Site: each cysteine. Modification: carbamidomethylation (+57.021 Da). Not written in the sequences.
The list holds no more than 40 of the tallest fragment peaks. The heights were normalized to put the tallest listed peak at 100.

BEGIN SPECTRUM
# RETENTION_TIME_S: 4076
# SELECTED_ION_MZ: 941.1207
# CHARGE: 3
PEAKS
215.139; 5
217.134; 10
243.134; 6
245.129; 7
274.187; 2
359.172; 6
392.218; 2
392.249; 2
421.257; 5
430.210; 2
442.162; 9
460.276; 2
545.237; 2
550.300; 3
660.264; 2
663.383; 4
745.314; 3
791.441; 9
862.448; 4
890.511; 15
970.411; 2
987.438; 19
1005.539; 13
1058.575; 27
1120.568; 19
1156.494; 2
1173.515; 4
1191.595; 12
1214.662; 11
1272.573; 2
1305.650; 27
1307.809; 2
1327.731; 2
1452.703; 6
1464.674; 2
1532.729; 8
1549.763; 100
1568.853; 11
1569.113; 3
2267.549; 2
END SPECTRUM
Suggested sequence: IETKDDNGNWVPFNADDVQLEFVR
ID confidence: high, 99%
Mods: none
Mass error: +1.7 ppm
Share of listed intensity explained: 78%
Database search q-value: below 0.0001
Protein match: Dolichyl-diphosphooligosaccharide--protein glycosyltransferase 48 kDa subunit (G4V7R9)
Precursor neutral mass: 2820.340 Da
Peak annotations:
mz,ion
274.187,y2
421.257,y3
550.300,y4
663.383,y5
791.441,y6
890.511,y7
1005.539,y8
1120.568,y9
1191.595,y10
1305.650,y11
1452.703,y12
1549.763,y13
243.134,b2
987.438,b9
1173.515,b10
1272.573,b11
1532.729,y13-NH3
970.411,b9-NH3
1156.494,b10-NH3
215.139,a2
217.134,int(PF-CO)
245.129,int(PF)
359.172,int(PFN)
430.210,int(PFNA)
545.237,int(PFNAD)
660.264,int(PFNADD)
Probably co-isolated: YYDLLGVPVTATEAEIK [z=2] - b3 442.162, y4 460.276, y8 862.448, y10 1058.575, y12 1214.662

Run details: The sample was obtained from Schistosoma mansoni. Sample details: material: esophageal fragment; time: adult, 45 days after mouse infection. Protease used: trypsin.